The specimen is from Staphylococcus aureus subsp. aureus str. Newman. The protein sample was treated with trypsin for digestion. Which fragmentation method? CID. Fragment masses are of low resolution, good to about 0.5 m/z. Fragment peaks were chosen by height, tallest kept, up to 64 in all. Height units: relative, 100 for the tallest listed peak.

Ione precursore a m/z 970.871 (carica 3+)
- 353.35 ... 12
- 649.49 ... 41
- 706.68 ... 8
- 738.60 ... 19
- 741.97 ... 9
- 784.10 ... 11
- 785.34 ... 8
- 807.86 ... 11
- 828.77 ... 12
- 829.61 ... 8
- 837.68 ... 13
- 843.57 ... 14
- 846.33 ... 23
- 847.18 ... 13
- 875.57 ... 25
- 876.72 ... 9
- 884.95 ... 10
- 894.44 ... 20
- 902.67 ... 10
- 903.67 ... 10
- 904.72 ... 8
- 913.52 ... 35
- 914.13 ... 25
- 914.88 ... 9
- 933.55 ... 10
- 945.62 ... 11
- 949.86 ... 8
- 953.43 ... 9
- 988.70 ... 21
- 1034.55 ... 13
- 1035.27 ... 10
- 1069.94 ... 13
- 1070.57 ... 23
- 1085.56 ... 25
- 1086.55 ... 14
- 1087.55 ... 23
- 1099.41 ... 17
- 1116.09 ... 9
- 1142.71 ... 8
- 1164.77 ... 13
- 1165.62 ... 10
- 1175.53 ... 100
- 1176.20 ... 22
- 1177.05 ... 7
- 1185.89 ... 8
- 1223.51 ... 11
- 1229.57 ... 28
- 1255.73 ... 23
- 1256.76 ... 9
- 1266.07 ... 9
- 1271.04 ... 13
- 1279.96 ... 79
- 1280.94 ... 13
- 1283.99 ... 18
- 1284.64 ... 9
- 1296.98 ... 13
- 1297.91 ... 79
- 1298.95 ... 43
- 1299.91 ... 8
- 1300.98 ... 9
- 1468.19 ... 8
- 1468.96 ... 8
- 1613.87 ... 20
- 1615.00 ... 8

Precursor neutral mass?
Taking the proton mass 1.00728 off the m/z and then multiplying by 3 gives 2909.591 Da.

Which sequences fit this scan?
  LGFK[+8.0142]EMEEIGLSTGLPLVLHGGTGIPTK[+8.0142] (prob. 99%)

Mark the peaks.
y3: 353.35
y13^2: 649.49
y8: 738.60
b14-H2O^2: 741.97
b15^2: 807.86
y17^2: 828.77
b7: 843.57
y9: 875.57
y9 13C: 876.72
y18^2: 884.95
y19^2: 913.52
y27^3: 933.55
y10: 988.70
y21^2: 1034.55
b9: 1085.56
b9 13C: 1086.55
y11 or b20^2: 1087.55
y22^2: 1099.41
b21^2: 1116.09
b10: 1142.71
y23^2: 1164.77
b23-H2O^2: 1185.89
b24^2: 1223.51
y24^2: 1229.57
b11: 1255.73
b11 13C: 1256.76
b25^2: 1279.96
y13: 1297.91
y13 13C: 1298.95
b15: 1613.87
b15 13C: 1615.00

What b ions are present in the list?
b7, b9, b10, b11, b15, b21, b24 and b25.

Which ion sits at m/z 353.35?
The peak at m/z 353.35 belongs to y3, i.e. the last 3 residues (PTK), charge 1+.